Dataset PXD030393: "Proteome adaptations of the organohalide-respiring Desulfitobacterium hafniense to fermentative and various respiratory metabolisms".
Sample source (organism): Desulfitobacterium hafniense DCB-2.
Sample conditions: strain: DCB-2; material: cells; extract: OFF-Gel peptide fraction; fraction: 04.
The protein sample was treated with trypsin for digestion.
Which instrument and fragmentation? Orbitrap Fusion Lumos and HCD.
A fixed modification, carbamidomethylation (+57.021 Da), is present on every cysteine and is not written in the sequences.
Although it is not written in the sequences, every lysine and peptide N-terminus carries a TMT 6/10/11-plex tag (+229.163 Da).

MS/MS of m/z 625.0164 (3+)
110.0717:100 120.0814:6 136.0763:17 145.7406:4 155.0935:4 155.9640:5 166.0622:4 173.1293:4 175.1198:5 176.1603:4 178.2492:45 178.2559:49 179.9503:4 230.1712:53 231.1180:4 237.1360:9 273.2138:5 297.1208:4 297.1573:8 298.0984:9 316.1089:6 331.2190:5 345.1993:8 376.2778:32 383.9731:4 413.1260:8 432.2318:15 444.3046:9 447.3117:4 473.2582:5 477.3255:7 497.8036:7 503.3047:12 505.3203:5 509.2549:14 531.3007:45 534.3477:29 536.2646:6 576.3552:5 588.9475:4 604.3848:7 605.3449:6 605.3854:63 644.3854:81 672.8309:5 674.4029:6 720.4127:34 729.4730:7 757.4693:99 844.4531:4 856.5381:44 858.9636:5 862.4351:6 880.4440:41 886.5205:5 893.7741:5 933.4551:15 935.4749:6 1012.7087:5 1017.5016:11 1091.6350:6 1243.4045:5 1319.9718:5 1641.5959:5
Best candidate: DSVILVHCN[Deamidated]AGTK
Confidence in the match: 99%
Modifications: deamidation on N9; Elemental formula: C75[13C]8H139N19[15N]2O25S; Mass error: +5.0 ppm; Intensity explained: 69%; Bonds covered: 12 of 12; Organism: Desulfitobacterium hafniense; Precursor neutral mass: 1872.027 Da
Ion assignments: 376.2778 [y_1 +K], 477.3255 [y_2 +T], 534.3477 [y_3 +G], 605.3854 [y_4 +A], 720.4127 [y_5 +N[Deamidated]], 880.4440 [y_6 +C], 1017.5016 [y_7 +H], 509.2549 [y_7^2+], 345.1993 [b_1 +D], 432.2318 [b_2 +S], 531.3007 [b_3 +V], 644.3854 [b_4 +I], 757.4693 [b_5 +L], 856.5381 [b_6 +V], 862.4351 [y_6-H2O], 503.3047 [a_3], 729.4730 [a_5], 237.1360 [int. VH], 298.0984 [int. HC], 413.1260 [int. HCN[Deamidated]], 110.0717 [immonium H], 230.1712 [cleaved tag]